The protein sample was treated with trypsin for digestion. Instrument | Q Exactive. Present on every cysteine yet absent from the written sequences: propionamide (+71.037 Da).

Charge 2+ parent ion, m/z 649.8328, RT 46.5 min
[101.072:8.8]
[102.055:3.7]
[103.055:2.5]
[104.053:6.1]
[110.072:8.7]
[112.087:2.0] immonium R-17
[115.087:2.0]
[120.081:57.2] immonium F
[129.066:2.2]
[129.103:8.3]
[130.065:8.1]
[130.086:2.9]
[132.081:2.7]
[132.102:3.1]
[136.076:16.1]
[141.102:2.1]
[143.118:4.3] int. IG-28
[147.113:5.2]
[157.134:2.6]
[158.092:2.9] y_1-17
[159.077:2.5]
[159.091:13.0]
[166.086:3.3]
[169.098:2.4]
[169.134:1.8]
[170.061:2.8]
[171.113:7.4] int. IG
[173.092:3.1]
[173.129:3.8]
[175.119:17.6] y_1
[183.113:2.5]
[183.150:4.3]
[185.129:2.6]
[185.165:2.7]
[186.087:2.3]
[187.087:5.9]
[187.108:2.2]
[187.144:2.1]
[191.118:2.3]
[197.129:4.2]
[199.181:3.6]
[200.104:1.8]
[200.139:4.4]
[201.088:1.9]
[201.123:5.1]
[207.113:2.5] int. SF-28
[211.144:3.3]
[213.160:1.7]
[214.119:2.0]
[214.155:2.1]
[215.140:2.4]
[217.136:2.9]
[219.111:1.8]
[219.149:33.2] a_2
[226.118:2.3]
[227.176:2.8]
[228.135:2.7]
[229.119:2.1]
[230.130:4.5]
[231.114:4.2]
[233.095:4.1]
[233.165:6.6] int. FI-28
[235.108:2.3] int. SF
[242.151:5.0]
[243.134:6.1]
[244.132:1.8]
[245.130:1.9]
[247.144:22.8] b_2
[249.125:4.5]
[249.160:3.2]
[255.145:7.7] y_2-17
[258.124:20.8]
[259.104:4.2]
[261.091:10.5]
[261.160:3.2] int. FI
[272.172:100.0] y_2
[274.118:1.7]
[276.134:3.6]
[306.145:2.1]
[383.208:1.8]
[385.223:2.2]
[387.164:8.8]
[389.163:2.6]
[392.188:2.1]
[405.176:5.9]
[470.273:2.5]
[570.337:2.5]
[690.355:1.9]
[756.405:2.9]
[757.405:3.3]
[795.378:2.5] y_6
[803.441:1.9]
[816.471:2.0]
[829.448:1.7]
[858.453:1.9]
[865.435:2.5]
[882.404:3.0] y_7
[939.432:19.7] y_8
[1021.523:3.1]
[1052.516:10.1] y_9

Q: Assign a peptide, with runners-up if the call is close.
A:
  VFIGSFNFDPR [very strong, 99%]

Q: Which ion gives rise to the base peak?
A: m/z 272.172 is labelled y_2, which refers to the last 2 residues (PR), charge 1+.